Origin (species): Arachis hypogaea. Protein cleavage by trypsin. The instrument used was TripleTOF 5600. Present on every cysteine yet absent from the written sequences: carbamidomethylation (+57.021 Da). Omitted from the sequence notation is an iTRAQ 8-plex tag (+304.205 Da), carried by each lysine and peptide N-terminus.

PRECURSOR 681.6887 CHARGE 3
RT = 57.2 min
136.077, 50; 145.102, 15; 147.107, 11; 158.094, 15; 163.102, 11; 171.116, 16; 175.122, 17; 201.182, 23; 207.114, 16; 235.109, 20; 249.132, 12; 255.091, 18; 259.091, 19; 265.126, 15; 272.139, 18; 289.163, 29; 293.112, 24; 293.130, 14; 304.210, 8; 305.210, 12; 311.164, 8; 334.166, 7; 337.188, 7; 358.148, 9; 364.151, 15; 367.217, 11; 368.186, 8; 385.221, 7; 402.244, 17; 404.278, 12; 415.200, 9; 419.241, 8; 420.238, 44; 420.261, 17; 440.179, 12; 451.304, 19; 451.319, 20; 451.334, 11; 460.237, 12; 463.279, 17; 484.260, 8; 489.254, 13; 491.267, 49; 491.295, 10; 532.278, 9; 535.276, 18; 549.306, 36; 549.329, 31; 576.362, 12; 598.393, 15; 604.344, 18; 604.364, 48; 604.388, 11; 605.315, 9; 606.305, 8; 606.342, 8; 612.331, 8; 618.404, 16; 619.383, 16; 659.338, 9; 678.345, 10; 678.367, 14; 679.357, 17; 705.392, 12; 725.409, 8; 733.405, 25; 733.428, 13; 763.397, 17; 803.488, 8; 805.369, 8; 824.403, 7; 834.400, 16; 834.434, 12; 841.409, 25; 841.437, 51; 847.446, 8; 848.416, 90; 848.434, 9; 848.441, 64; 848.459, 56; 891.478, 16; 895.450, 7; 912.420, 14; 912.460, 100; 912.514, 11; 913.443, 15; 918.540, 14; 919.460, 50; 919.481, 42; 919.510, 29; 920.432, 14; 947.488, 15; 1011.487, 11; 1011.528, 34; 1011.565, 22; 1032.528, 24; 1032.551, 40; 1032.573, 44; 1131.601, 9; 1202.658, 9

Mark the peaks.
175.122 [y1 +R]; 289.163 [y3 +GG]; 402.244 [y4 +L]; 549.306 [y5 +F]; 678.367 [y6 +E]; 841.409 [y7 +Y]; 912.460 [y8 +A]; 1011.528 [y9 +V]; 420.238 [b1 +D]; 491.267 [b2 +A]; 604.364 [b3 +L]; 733.405 [b4 +E]; 848.434 [b5 +D]; 919.460 [b6 +A]; 1032.551 [b7 +L]; 1131.601 [b8 +V]; 1202.658 [b9 +A]; 158.094 [y1-NH3]; 272.139 [y3-NH3]; 385.221 [y4-NH3]; 532.278 [y5-NH3]; 824.403 [y7-NH3]; 463.279 [a2]; 576.362 [a3]; 891.478 [a6]; 364.151 [int(AYE)]; 440.179 [int(YEF)]; 136.077 [Imm-Y]; 305.210 [tag ion]

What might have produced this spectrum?
- DALEDALVAYEFLGGR, very strong

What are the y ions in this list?
y1, y3, y4, y5, y6, y7, y8 and y9.

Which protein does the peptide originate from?
Omega-hydroxypalmitate O-feruloyl transferase (Ahy_A06g029348, A0A445CT69), residues 83 to 98; number of other genes with the same peptide: 1.

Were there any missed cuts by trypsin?
No missed cleavages.